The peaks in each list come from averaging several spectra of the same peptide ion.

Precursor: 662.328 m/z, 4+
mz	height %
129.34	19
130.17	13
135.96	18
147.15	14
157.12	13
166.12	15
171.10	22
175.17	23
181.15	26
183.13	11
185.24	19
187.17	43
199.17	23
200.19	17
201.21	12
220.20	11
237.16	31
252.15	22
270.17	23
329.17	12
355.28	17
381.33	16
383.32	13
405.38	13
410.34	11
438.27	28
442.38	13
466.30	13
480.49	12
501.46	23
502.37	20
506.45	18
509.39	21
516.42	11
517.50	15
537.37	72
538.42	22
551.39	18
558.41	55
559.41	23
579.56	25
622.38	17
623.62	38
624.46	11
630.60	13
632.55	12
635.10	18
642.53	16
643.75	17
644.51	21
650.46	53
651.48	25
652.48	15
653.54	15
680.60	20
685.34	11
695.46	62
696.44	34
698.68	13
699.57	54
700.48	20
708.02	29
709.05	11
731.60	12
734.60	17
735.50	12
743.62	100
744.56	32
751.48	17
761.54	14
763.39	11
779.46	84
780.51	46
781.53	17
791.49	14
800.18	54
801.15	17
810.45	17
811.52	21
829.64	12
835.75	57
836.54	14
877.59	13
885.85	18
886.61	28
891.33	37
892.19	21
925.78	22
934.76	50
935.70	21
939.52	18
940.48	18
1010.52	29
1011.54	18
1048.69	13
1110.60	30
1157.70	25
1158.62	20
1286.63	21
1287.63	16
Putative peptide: VHGSGVLEPTAIAQEFAEDHGPTQR
How sure: very high
Also possible: none
Molecular formula: C114H176N34O39
Explained intensity: 49%
Backbone bonds with an ion: 19 of 24
Residues whose order the peaks leave open: V1-H2, G3-S4, P9-T10, P22-Q24
Identified fragments:
175.17  y1+
237.16  b2+
381.33  b4+
410.34  a5+
438.27  b5+
501.46  y4+
509.39  a6+
537.37  b6+
538.42  b6+ isotope
558.41  y5+
559.41  y5+ isotope
623.62  y17+++
650.46  b7+
651.48  b7+ isotope
695.46  y6+
696.44  y6+ isotope
708.02  y12++
743.62  y13++
751.48  a8+
779.46  b8+
780.51  b8+ isotope
800.18  y14++
810.45  y7+
835.75  y15++
934.76  y17++
939.52  y8+
1010.52  y9+
1011.54  y9+ isotope
1048.69  b11+
1157.70  y10+
1158.62  y10+ isotope
1286.63  y11+
1287.63  y11+ isotope

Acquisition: Taxonomy: Zea mays. Peptide fragmentation: HCD. Fragment m/z values are accurate only to about 0.5.